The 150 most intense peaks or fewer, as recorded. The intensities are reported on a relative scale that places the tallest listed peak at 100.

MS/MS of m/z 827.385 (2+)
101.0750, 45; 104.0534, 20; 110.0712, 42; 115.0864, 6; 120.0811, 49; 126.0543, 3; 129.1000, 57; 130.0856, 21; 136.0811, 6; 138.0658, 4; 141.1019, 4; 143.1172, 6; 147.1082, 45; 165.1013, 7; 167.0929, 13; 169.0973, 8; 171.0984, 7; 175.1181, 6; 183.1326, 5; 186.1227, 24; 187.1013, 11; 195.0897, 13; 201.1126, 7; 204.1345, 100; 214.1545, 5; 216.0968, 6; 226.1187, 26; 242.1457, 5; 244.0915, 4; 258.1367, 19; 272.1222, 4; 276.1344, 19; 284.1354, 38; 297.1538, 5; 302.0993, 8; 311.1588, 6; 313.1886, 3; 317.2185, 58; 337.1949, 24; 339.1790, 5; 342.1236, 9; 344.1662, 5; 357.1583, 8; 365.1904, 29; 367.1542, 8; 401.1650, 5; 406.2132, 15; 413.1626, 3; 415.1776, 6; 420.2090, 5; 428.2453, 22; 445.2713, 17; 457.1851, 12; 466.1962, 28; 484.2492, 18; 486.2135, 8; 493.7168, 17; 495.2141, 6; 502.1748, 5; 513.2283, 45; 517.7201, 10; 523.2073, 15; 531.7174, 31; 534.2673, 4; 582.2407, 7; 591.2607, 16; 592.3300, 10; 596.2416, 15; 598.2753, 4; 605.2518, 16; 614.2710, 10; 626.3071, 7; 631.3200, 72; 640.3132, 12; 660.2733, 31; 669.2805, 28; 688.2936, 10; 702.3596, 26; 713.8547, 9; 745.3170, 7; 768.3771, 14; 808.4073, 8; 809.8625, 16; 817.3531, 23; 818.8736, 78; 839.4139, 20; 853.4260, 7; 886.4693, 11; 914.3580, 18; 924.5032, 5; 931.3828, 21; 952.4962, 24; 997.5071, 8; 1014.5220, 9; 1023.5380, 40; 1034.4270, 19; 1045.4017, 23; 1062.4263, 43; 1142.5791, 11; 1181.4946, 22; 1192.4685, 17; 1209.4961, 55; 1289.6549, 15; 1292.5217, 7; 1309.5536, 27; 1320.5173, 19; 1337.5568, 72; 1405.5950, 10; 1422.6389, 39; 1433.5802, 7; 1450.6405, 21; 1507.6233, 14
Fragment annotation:
mz,ion
204.13,y2 +GK
317.22,y3 +I
216.10,b2 +QS
931.38,b8
466.20,b8++
1062.43,b9 +M
531.72,b9++
1209.50,b10 +F
605.25,b10++
1337.56,b11 +Q
669.28,b11++
1450.64,b12 +I
130.09,y1-NH3
186.12,y2-H2O
914.36,b8-NH3
1045.40,b9-NH3
523.21,b9-NH3++
1192.47,b10-NH3
596.24,b10-H2O++
1320.52,b11-NH3
660.27,b11-H2O++
1034.43,a9
1181.49,a10
1309.55,a11
1422.64,a12
818.87,precursor-NH3++
244.09,internal-EN
276.13,internal-FQ
104.05,imm M
120.08,imm F
Peptide call: QSSNRDENMFQIGK (firm, 99%)
Matched intensity: 45%
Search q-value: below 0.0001
Stretches of unproven order: Q1-S2, S3-N8, G13-K14

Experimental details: The analysed material came from Gallus gallus. Sample conditions: strain: specific-pathogen-free White Leghorn; material: spleen; time: 4 days post-infection. The enzyme used for digestion was trypsin. The instrument used was Q Exactive.